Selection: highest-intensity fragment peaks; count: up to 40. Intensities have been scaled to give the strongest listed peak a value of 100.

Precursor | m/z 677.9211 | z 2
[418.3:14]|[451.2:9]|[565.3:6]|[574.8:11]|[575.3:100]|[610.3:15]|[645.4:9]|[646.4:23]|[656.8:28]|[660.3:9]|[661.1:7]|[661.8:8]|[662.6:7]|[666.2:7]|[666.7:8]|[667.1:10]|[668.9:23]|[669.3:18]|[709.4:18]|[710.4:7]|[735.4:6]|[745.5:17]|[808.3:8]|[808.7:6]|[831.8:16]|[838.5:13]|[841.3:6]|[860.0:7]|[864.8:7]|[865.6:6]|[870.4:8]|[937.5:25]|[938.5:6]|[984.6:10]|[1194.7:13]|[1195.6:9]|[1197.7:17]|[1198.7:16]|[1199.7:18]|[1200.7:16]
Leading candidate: (+304.21)-LVEVPAAPVR (confident, 99%)
PTMs: a TMTpro tag on the N-terminus
Cleavages seen: 5 of 9
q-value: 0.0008
Protein: Ribosomal oxygenase 1 (RIOX1, Q9H6W3)
Protein's organism: Homo sapiens
Stretches of unproven order: P5-A7, P8-R10
Explained peaks: y6 (610.3), y7 (709.4), y8 (838.5), y9 (937.5), b1 (418.3), b3 (646.4), b4 (745.5), b7 (984.6), prec-H2O^2+ (668.9), y7 M+1 (710.4), y9 M+1 (938.5)

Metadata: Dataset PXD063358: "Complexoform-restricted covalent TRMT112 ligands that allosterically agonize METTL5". Organism: Homo sapiens. Chemical proteomic (activity-based protein profiling) study of bicyclopyrrolidine acrylamide stereoprobes to find proteins they engage stereoselectively in human cancer cells, leading to a TRMT112 ligand that acts only in the METTL5 complex. These runs are fractions of one TMT multiplex from protein-directed ABPP in Ramos cells pretreated with non-alkyne competitors or DMSO and then with stereomatched alkyne probes. The sample: strain: Ramos; material: cells; extract: streptavidin enrichment of probe-labelled proteins (protein-directed ABPP); method: TMT multiplex, MS3, Orbitrap; multiplexed conditions: DMSO or competitors FWG-1A, FWG-1B, FWG-2A, FWG-2B (50 µM, 3 h) followed by alkyne probes FWG-3A, FWG-3B, FWG-4A, FWG-4B (10 µM, 1 h); fraction: 07. Enzyme: trypsin. The fragmentation method was CID. Fragments were measured at unit resolution, so match them within 0.5 m/z.